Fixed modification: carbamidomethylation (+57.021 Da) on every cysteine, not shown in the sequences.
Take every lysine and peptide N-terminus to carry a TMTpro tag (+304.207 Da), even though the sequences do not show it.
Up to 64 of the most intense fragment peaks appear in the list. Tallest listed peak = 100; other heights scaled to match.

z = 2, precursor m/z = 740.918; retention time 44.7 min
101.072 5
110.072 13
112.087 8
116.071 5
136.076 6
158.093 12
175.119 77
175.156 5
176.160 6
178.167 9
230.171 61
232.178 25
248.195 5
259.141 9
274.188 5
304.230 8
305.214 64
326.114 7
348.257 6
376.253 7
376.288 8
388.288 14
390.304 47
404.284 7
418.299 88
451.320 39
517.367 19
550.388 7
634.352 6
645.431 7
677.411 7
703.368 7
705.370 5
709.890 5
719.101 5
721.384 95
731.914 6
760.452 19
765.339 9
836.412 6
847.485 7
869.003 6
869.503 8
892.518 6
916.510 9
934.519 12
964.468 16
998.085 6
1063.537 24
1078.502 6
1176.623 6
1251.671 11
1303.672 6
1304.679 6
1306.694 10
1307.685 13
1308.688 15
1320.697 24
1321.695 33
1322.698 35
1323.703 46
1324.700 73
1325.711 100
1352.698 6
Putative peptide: LVQDSSLSATR - secure, 99%
PTMs: only the fixed ones
Theoretical neutral mass: 1479.8218 Da
Backbone bonds with an ion: 7 of 10
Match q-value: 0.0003
Fragment matches: 101.072 -> Q immonium | 112.087 -> R-17 immonium | 158.093 -> y1-17 | 175.119 -> y1 | 259.141 -> y2-17 | 305.214 -> intact tag | 390.304 -> a1 | 418.299 -> b1 | 517.367 -> b2 | 634.352 -> y6 | 645.431 -> b3 | 703.368 -> y7-18 | 721.384 -> y7 | 731.914 -> p-18^2 | 760.452 -> b4 | 836.412 -> y8 | 847.485 -> b5 | 916.510 -> b6-18 | 934.519 -> b6 | 964.468 -> y9 | 1063.537 -> y10

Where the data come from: The sample originates from Arabidopsis thaliana. Recorded for this sample: material: seedlings; medium: MS solid medium. The proteins underwent trypsin digestion. Instrument used: Q Exactive HF. Fragmentation used: HCD.